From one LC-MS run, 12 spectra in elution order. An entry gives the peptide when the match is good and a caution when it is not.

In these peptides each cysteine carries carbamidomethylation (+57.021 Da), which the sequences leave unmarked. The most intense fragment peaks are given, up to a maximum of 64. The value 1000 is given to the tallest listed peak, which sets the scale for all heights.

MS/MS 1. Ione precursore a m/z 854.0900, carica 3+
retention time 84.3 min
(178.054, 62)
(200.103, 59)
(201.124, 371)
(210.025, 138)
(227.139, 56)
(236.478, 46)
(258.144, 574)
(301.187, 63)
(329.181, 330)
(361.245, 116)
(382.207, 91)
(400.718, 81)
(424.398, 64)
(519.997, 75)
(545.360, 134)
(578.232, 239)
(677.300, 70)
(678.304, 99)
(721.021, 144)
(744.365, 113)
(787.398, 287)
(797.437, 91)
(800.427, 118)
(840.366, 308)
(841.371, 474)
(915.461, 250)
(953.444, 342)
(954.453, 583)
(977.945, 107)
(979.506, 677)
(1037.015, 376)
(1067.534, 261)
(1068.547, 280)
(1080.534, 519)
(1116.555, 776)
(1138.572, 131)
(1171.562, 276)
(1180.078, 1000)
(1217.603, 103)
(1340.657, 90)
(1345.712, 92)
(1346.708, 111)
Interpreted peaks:
m/z 361.245: y3 +TIK
m/z 545.360: y5 +AL
m/z 797.437: y7 +HD
m/z 1217.603: y10 +EQY
m/z 1345.712: y11 +K
m/z 915.461: y15 2+
m/z 979.506: y17 2+ +GA
m/z 1037.015: y18 2+ +D
m/z 1080.534: y19 2+ +S
m/z 1180.078: y22 2+ +GAA
m/z 201.124: b2 +SI
m/z 258.144: b3 +G
m/z 329.181: b4 +A
m/z 1171.562: y22-NH3 2+
m/z 382.207: b5-H2O
m/z 841.371: b10-H2O
m/z 301.187: a4
m/z 200.103: int GAA
m/z 1346.708: y11 iso1
Top hit: SIGAASDGAEQNLKEQYHDALTIK isolated at M+1
Match probability: 99%
Alternative assignments: none in contention
Chemical formula: C109H175N31O40
Theoretical neutral mass: 2558.2613 Da
Explained intensity: 56%
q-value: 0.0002
Organism: Caenorhabditis elegans
Observed mass: 2559.248 Da (M+1 peak)

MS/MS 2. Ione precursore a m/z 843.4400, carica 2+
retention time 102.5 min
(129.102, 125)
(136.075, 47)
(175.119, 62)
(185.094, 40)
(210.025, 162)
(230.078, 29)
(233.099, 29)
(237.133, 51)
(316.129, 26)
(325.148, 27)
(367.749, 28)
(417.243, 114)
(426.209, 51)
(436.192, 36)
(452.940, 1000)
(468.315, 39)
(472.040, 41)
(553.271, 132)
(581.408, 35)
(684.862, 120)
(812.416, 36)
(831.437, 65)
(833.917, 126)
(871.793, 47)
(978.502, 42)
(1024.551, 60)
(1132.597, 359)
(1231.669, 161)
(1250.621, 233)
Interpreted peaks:
m/z 175.119: y1 +R
m/z 417.243: y3 +IE
m/z 831.437: y6 +WLD
m/z 1132.597: y9 +STL
m/z 1231.669: y10 +V
m/z 684.862: y11 2+ +H
m/z 553.271: b6
m/z 436.192: b5-H2O
m/z 1250.621: b12-H2O
m/z 833.917: p-H2O 2+
m/z 237.133: int HV
Top hit: SAGTHVSTLWLDIER isolated at M+1
Match probability: 90%
Alternative assignments: none in contention
Chemical formula: C74H117N21O24
Theoretical neutral mass: 1683.8580 Da
Explained intensity: 44%
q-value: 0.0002
Observed mass: 1684.865 Da (M+1 peak)

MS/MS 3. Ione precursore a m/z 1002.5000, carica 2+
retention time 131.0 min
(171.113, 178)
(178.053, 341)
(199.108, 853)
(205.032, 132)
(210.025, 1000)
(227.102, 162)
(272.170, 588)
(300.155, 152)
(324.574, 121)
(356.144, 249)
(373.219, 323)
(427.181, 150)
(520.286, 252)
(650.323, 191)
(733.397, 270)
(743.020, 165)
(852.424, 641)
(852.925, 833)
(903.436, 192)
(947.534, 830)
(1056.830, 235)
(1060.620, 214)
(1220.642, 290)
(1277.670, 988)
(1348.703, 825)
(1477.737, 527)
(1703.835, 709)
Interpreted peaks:
m/z 272.170: y2 +PR
m/z 373.219: y3 +T
m/z 520.286: y4 +F
m/z 733.397: y6 +NV
m/z 947.534: y8 +TL
m/z 1060.620: y9 +L
m/z 1220.642: y10 +C
m/z 1277.670: y11 +G
m/z 1348.703: y12 +A
m/z 1477.737: y13 +E
m/z 1703.835: y15 +PE
m/z 852.424: y15 2+
m/z 199.108: b2 +TP
m/z 300.155: b3 +T
m/z 171.113: a2
m/z 227.102: int PE
m/z 356.144: int PEE
m/z 427.181: int PEEA
m/z 852.925: y15 2+ iso1
Top hit: TPTPEEAGCLTLNVFTPR isolated at M+1
Match probability: 99%
Alternative assignments: none in contention
Chemical formula: C87H139N23O29S
Theoretical neutral mass: 2001.9830 Da
Explained intensity: 79%
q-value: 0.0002
Organism: Caenorhabditis elegans
Observed mass: 2002.985 Da (M+1 peak)

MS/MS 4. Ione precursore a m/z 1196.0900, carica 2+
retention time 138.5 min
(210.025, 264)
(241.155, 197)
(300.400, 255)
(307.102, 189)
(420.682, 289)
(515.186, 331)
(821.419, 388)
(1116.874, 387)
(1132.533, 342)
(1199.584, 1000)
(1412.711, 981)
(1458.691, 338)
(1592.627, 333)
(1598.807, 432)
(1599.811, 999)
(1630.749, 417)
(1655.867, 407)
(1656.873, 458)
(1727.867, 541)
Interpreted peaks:
m/z 1199.584: y11
m/z 1412.711: y13 +NV
m/z 1598.807: y15 +SV
m/z 1727.867: y16 +E
m/z 821.419: y7-H2O
m/z 1599.811: y15 iso1
Top hit: SYGNGAIESVNVSSSVYAMDVLK isolated at M+1
Match probability: 45%
Alternative assignments: SYGN(+0.98)GAIESVNVSSSVYAMDVLK (10%)
Observed mass: 2390.165 Da (M+1 peak)

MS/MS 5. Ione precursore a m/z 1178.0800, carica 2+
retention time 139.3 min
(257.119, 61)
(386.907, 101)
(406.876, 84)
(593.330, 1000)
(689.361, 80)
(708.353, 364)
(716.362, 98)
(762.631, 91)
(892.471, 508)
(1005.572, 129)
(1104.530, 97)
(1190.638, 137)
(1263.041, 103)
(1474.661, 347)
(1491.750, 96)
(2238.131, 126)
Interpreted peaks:
m/z 593.330: y5
m/z 708.353: y6 +D
m/z 892.471: y8 +AI
m/z 1005.572: y9 +I
m/z 1190.638: y11 +NA
m/z 1491.750: y14 +DAD
m/z 1104.530: y21-NH3 2+
m/z 716.362: b7-H2O
Top hit: ELYGSALEDADNAIAIDPSYVK isolated at M+1
Match probability: 90%
Alternative assignments: none in contention
Chemical formula: C104H160N24O38
Theoretical neutral mass: 2353.1325 Da
Explained intensity: 71%
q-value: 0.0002
Organism: Caenorhabditis elegans
Observed mass: 2354.145 Da (M+1 peak)

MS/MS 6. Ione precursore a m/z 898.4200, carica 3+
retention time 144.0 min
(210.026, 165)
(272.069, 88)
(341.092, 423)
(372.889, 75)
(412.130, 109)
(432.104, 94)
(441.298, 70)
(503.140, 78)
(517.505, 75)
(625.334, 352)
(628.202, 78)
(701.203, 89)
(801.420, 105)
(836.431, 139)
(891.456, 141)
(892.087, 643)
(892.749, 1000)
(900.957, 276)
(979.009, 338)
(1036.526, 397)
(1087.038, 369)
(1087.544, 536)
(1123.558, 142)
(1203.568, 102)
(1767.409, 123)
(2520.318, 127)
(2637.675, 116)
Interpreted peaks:
m/z 625.334: y5
m/z 836.431: y14 2+
m/z 900.957: y15 2+ +E
m/z 979.009: y17 2+ +GV
m/z 1036.526: y18 2+ +D
m/z 1087.038: y19 2+ +T
m/z 272.069: b2-NH3
m/z 432.104: b3-NH3
m/z 503.140: b4-NH3
m/z 892.087: p-H2O 3+
m/z 1087.544: y19 2+ iso1
Top hit: QCCATDGVEASYIRDEVLPSFFK isolated at M+1
Match probability: 80%
Alternative assignments: Q(+0.98)CCATDGVEASYIRDEVLPSFFK (10%)
Organism: Caenorhabditis elegans
Observed mass: 2692.238 Da (M+1 peak)

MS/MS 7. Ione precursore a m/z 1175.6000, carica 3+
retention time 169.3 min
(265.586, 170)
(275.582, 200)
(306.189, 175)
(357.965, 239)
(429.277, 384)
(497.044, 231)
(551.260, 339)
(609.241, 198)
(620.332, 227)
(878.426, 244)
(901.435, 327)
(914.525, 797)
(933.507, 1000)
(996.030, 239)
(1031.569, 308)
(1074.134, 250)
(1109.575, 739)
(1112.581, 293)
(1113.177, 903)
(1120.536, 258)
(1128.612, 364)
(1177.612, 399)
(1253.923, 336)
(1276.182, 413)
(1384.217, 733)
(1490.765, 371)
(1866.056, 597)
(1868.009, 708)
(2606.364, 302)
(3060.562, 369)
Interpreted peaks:
m/z 429.277: y4
m/z 914.525: y9
m/z 1128.612: y11 +VD
m/z 933.507: y17 2+
m/z 1031.569: y19 2+ +PV
m/z 1490.765: y28 2+
Top hit: EGEEVTLGCPVSGFPVPQINWVVDGTVVEPGKK isolated at M+1
Match probability: 60%
Alternative assignments: none in contention
Observed mass: 3523.778 Da (M+1 peak)

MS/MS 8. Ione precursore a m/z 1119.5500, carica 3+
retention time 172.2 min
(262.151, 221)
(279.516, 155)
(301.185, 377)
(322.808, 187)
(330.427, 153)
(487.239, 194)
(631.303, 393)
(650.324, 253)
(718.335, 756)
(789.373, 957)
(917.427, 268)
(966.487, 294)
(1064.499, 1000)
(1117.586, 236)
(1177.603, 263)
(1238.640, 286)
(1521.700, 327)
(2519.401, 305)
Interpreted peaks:
m/z 301.185: y3 +GPK
m/z 631.303: y7
m/z 718.335: y8 +S
m/z 789.373: y9 +A
m/z 917.427: y10 +Q
m/z 1064.499: y11 +F
m/z 1521.700: y15
m/z 966.487: b18-H2O 2+
Top hit: YRVFAVNDAGLSDLAELDQTLFQASGSGEGPK isolated at M+1
Match probability: 55%
Alternative assignments: YRVFAVN(+0.98)DAGLSDLAELDQTLFQASGSGEGPK (30%)
Organism: Caenorhabditis elegans
Observed mass: 3355.628 Da (M+1 peak)

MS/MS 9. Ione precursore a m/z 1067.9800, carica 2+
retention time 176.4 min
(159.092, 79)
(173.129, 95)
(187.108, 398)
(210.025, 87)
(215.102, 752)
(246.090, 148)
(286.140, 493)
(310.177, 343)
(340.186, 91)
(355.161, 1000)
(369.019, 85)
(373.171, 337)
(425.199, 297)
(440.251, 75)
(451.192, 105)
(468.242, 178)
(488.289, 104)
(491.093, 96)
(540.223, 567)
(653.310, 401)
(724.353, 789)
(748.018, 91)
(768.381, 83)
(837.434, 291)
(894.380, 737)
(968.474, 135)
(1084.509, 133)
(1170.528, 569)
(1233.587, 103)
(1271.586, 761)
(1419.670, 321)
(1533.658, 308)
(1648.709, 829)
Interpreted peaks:
m/z 310.177: y2 +YK
m/z 425.199: y3 +D
m/z 540.223: y4 +D
m/z 653.310: y5 +L
m/z 724.353: y6 +A
m/z 837.434: y7 +I
m/z 968.474: y8 +M
m/z 1170.528: y10 +SD
m/z 1271.586: y11 +T
m/z 1533.658: y13 +DF
m/z 1648.709: y14 +D
m/z 215.102: b2 +DV
m/z 286.140: b3 +A
m/z 373.171: b4 +S
m/z 355.161: b4-H2O
m/z 468.242: b5-H2O
m/z 187.108: a2
Top hit: DVASIDDFTSDMIALDDYK isolated at M+1
Match probability: 99%
Alternative assignments: none in contention
Chemical formula: C92H140N20O36S
Theoretical neutral mass: 2132.9460 Da
Explained intensity: 78%
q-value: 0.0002
Observed mass: 2133.945 Da (M+1 peak)

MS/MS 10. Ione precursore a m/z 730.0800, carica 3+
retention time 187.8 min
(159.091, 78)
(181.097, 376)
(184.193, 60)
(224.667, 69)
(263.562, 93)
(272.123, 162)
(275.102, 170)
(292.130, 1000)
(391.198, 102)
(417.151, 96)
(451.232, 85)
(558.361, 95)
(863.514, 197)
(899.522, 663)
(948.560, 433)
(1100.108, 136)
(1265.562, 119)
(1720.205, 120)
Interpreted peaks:
m/z 558.361: y5
m/z 863.514: y16 2+
m/z 948.560: y18 2+ +VA
m/z 292.130: b2 +YQ
m/z 391.198: b3 +V
m/z 275.102: b2-NH3
m/z 272.123: int AAE
Top hit: YQVAAEITNAVLKEVLANIK isolated at M+1
Match probability: 55%
Alternative assignments: none in contention
Observed mass: 2187.218 Da (M+1 peak)

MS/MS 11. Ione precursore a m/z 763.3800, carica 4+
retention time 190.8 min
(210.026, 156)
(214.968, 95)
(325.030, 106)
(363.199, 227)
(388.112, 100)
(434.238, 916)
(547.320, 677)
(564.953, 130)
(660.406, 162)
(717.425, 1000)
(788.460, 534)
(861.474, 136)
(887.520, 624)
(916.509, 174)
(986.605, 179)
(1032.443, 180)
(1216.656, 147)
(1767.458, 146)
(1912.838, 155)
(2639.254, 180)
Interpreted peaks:
m/z 363.199: y3 +STR
m/z 434.238: y4 +A
m/z 547.320: y5 +L
m/z 660.406: y6 +L
m/z 717.425: y7 +G
m/z 788.460: y8 +A
m/z 887.520: y9 +V
m/z 986.605: y10 +V
m/z 1032.443: b18 2+
Top hit: YKGEYCMFNDDIQGTAAVVVAGLLASTR isolated at M+1
Match probability: 90%
Alternative assignments: none in contention
Chemical formula: C133H209N35O43S2
Theoretical neutral mass: 3048.4685 Da
Explained intensity: 75%
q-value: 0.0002
Organism: Caenorhabditis elegans
Observed mass: 3049.491 Da (M+1 peak)

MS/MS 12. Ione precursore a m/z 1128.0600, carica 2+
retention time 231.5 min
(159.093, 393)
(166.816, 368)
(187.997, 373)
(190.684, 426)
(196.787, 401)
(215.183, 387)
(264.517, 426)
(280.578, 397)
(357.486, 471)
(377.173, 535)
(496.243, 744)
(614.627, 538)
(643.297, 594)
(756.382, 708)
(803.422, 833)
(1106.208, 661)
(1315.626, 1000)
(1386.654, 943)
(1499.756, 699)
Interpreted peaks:
m/z 496.243: y4
m/z 1315.626: y12
m/z 1386.654: y13 +A
m/z 1499.756: y14 +L
m/z 643.297: b6
m/z 756.382: b7 +L
Top hit: N(+0.98)GLLDELLASFDTNALADFSK
Match probability: 85%
Alternative assignments: none in contention
Chemical formula: C100H155N23O36
Theoretical neutral mass: 2254.1005 Da
Precursor mass error: +2.2 ppm
Explained intensity: 43%
Organism: Caenorhabditis elegans
Observed mass: 2254.105 Da

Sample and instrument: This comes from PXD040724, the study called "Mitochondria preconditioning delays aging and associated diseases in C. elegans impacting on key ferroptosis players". Derived from Caenorhabditis elegans. Sample details: material: whole worms; extract: tryptic digest of worm lysate. Cleavage enzyme: trypsin. Tandem mass spectra were obtained on Q Exactive.